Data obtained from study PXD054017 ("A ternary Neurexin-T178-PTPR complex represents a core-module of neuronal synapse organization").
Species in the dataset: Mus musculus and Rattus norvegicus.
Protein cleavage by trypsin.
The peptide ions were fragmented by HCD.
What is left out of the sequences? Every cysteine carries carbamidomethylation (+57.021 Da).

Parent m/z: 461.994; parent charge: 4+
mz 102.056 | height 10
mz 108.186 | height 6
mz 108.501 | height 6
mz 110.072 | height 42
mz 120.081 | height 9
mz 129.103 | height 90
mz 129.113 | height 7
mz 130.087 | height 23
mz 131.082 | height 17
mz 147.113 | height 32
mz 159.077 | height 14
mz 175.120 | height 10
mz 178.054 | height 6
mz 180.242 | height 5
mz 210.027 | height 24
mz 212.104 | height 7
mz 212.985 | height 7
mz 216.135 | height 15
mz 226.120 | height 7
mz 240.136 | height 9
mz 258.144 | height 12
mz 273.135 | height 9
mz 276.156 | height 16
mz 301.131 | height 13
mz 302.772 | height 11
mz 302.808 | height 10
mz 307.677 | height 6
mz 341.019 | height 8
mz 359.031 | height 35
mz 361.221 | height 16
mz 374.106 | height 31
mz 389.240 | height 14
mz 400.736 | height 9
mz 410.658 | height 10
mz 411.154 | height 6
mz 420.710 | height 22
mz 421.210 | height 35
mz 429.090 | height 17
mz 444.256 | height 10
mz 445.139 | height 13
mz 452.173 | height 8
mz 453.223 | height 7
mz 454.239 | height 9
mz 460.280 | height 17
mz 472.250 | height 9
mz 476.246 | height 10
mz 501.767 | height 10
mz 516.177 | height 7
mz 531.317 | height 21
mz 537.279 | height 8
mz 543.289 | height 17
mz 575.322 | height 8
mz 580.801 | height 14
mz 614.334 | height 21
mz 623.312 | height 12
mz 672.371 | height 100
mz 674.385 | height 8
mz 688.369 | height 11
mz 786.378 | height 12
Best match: KQQSAAASADSKPVDVSR - high
Modifications: none
Monoisotopic mass: 1843.9388 Da
Intensity explained: 30%
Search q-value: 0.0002
Protein: Aminoacyl tRNA synthetase complex-interacting multifunctional protein 1 (Aimp1, Q4G079)
Protein's organism: Rattus norvegicus
Observed mass: 1843.947 Da
Order not shown by the fragments: K1-S4, V16-S17
Peak labels: 175.120 [y1], 361.221 [y3], 476.246 [y4], 575.322 [y5], 672.371 [y6], 400.736 [y7^2], 444.256 [y8^2], 501.767 [y9^2], 537.279 [y10^2], 580.801 [y11^2], 472.250 [b4], 543.289 [b5], 614.334 [b6], 786.378 [y16-NH3^2], 240.136 [b2-NH3], 120.081 [b2-H2O^2], 454.239 [b4-H2O], 129.113 [immonium R]